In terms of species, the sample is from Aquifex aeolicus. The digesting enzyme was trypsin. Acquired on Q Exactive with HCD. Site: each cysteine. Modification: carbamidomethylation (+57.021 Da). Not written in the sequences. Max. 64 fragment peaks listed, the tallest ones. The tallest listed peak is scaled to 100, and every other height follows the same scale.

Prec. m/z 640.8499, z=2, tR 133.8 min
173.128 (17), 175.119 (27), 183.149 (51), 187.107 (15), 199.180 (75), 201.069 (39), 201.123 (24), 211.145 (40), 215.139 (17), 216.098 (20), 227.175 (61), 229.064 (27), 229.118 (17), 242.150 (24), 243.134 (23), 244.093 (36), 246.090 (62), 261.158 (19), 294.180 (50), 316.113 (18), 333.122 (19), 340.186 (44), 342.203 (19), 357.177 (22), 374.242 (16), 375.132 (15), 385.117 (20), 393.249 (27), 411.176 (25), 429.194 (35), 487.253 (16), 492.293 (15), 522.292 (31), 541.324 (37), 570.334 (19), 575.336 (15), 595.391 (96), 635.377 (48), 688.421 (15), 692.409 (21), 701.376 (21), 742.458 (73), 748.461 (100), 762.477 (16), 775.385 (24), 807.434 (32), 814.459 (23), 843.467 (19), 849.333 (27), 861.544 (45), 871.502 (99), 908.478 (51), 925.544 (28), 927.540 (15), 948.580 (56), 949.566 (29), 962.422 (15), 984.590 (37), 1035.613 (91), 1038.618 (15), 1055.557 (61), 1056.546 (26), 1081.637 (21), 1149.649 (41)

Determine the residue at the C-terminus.
K, that is, lysine.

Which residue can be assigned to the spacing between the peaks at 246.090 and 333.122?
The gap amounts to 87.032; the matching residue is serine (S) at residue mass 87.032.

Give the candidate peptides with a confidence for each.
1) MNSSILLEVFK (prob. 99%)

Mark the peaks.
y2+ at 294.180 | y3+ at 393.249 | y4+ at 522.292 | y5+ at 635.377 | y6+ at 748.461 | y7+ at 861.544 | y8+ at 948.580 | y9+ at 1035.613 | y10+ at 1149.649 | b2+ at 246.090 | b3+ at 333.122 | b2-NH3+ at 229.064 | internal-LEV at 342.203
Probably co-isolated: ISPLEFPPLIR [z=2] - y1+ at 175.119 | b2+ at 201.123 | y5+ at 595.391 | y6+ at 742.458 | y7+ at 871.502 | y8+ at 984.590 | y9+ at 1081.637